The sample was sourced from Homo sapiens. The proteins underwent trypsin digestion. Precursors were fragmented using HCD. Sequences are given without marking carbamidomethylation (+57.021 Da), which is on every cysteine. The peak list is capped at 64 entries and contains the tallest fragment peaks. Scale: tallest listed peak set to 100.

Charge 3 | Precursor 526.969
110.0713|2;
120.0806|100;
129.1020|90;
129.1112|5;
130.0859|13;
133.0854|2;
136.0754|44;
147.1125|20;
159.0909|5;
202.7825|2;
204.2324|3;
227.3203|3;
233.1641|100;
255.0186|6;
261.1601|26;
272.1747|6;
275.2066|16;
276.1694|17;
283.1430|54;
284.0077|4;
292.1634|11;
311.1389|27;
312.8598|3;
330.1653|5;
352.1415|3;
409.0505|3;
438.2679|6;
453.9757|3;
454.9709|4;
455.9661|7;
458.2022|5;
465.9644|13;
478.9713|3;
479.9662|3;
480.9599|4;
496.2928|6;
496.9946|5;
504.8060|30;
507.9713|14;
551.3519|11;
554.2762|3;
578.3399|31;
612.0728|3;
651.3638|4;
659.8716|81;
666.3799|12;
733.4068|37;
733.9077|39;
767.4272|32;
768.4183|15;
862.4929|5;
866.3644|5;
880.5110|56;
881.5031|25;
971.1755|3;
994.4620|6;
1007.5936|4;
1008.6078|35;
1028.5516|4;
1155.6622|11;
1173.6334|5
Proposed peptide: LFYFKLTDLYKK
Estimated confidence: 0.99
Modified residues: none
Theoretical neutral mass: 1577.8858 Da
Explained intensity: 83%
Bond coverage: 11 of 11
Source protein: Cryptochrome-1 (CRY1, Q16526)
Residues: 264-275
Protein's organism: Homo sapiens
Observed mass: 1577.885 Da
Matched peaks: 120.0806 = imm. F, 129.1020 = y1-18, 130.0859 = y1-17, 136.0754 = imm. Y, 147.1125 = y1, 233.1641 = a2, 261.1601 = b2, 275.2066 = y2, 276.1694 = int FK, 283.1430 = int FY-28, 292.1634 = int YK, 311.1389 = int FY, 330.1653 = int LTD, 438.2679 = y3, 458.2022 = int FYF, 496.2928 = y8-17^2, 504.8060 = y8^2, 551.3519 = y4, 578.3399 = y9^2, 651.3638 = y10-17^2, 659.8716 = y10^2, 666.3799 = y5, 733.4068 = y11^2, 733.9077 = y11^2 13C, 767.4272 = y6, 862.4929 = y7-18, 880.5110 = y7, 1008.6078 = y8